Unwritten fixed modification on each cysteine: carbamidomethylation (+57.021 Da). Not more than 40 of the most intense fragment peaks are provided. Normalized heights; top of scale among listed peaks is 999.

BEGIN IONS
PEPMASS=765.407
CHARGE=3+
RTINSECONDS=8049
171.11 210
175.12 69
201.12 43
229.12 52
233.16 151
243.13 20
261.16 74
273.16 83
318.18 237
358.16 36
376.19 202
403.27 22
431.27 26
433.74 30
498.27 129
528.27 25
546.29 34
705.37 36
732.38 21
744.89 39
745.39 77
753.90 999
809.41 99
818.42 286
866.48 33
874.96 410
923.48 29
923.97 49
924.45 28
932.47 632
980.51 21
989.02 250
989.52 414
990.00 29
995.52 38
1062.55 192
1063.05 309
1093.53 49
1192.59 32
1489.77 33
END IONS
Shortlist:
  AVFLDLEPTVVDEIRTGTYR	0.99
Bonds covered: 10 of 19; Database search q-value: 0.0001; Stretches of unproven order: A1-V2, T9-D12, I14-Y19
Fragment assignments: [(175.12, "y1"), (866.48, "y7"), (433.74, "y7²⁺"), (995.52, "y8"), (498.27, "y8²⁺"), (705.37, "y12²⁺"), (753.90, "y13²⁺"), (818.42, "y14²⁺"), (874.96, "y15²⁺"), (932.47, "y16²⁺"), (989.02, "y17²⁺"), (1062.55, "y18²⁺"), (171.11, "b2"), (318.18, "b3"), (431.27, "b4"), (546.29, "b5"), (1093.53, "y9-NH3"), (1192.59, "y10-NH3"), (1489.77, "y13-NH3"), (744.89, "y13-H2O²⁺"), (745.39, "y13-NH3²⁺"), (809.41, "y14-H2O²⁺"), (923.48, "y16-H2O²⁺"), (923.97, "y16-NH3²⁺"), (980.51, "y17-NH3²⁺"), (403.27, "a4"), (201.12, "TV internal"), (229.12, "LD internal"), (233.16, "FL-CO internal"), (243.13, "LE internal"), (261.16, "FL internal"), (358.16, "DLE internal"), (376.19, "FLD internal"), (989.52, "y17²⁺ isotope"), (1063.05, "y18²⁺ isotope")]

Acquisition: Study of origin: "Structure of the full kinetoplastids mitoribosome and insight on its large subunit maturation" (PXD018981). Species in the dataset: Leishmania tarentolae and Trypanosoma cruzi cruzi. Digest: trypsin. Instrument of acquisition: Q Exactive.